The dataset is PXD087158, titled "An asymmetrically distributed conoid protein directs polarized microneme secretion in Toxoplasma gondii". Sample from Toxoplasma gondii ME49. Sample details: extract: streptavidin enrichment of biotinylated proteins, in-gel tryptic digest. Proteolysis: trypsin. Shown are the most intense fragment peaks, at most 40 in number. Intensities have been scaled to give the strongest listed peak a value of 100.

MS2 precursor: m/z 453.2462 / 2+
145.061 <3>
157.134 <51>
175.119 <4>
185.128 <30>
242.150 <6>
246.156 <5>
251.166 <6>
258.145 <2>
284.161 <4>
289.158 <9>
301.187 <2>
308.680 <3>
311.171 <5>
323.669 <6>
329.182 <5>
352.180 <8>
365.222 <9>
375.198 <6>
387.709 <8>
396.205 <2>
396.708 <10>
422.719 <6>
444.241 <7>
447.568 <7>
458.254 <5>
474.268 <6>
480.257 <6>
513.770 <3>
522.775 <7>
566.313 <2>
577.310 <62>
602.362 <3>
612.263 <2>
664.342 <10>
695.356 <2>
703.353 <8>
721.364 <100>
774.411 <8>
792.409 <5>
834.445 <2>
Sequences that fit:
1. ALGSPSAFR [0.99]
Modifications: none; Monoisotopic mass: 904.4767 Da; Share of listed intensity explained: 75%; Protein match: Hexose transporter 1 (GT1, Q8MUM2); Protein positions: 510-518; Taxon: Toxoplasma gondii; Neutral mass: 904.478 Da; Residues whose order the peaks leave open: S6-F8
Marked peaks:
int. GS	145.06
a(2)+	157.13
y(1)+	175.12
b(2)+	185.13
b(3)+	242.15
int. LGS	258.15
y(5)++	289.16
a(4)+	301.19
b(4)-H2O+	311.17
y(6)-H2O++	323.67
b(4)+	329.18
y(7)-H2O++	352.18
parent-H2O++	444.24
y(4)+	480.26
y(5)+	577.31
y(6)+	664.34
y(7)-H2O+	703.35
y(7)+	721.36
y(8)+	834.45